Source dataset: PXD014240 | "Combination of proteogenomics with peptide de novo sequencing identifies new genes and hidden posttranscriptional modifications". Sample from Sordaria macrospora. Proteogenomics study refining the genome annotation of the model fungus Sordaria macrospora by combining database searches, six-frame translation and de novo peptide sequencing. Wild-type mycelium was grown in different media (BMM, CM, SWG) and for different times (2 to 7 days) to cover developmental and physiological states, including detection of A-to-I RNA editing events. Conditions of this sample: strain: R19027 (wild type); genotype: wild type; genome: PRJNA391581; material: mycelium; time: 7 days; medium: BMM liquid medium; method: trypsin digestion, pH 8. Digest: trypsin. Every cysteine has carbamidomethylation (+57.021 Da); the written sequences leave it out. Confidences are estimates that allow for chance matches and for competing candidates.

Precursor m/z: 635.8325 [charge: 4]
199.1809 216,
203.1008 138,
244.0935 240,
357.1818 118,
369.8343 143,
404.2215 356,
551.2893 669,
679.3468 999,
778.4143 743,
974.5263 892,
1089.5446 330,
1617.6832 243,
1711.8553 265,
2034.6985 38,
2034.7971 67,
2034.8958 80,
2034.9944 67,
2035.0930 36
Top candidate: TEDSVVFTFALIQDPVVQFASAR
Confidence: 0.60
Labelled peaks:
ion	m/z
a2	203.1008
y4	404.2215
y5	551.2893
y6	679.3468
y7	778.4143
y9	974.5263